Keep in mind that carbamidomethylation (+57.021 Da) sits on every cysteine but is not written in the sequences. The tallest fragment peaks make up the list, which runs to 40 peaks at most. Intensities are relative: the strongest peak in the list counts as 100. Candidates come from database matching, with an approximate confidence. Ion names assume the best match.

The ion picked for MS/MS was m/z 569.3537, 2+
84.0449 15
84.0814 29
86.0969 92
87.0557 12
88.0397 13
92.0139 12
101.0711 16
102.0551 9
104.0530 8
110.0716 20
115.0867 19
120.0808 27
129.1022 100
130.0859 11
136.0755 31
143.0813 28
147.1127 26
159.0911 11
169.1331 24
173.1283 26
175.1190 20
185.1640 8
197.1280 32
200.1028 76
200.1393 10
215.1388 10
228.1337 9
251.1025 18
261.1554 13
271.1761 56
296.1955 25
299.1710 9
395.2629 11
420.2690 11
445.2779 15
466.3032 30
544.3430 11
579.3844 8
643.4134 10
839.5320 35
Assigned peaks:
ion	m/z
y1 +K	147.1127
y2 +N	261.1554
y4 +AI	445.2779
y5 +V	544.3430
y6 +V	643.4134
y8 +PV	839.5320
y8(2+)	420.2690
b2 +AA	143.0813
b3 +G	200.1028
b4 +V	299.1710
y1-H2O	129.1022
y1-NH3	130.0859
a2	115.0867
a4	271.1761
int AGV	228.1337
int VPV	296.1955
int VPVV	395.2629
int PVVVA	466.3032
int PVVVAI	579.3844
immonium K-NH3	84.0814
immonium L/I	86.0969
immonium N	87.0557
ID: AAGVPVVVAINK (very strong, 99%)
Molecular formula: C52H92N14O14 | Calculated mass: 1136.6917 Da | Intensity explained: 67% | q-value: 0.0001 | Taxon: Phaeocystis antarctica | Precursor neutral mass: 1136.693 Da | Order not fixed by the main ion series: P5-V6, A9-I10

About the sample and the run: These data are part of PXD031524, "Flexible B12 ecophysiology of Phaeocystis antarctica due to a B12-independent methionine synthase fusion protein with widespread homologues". organism=Phaeocystis antarctica. enzyme=trypsin. The experiment used Q Exactive as its mass spectrometer.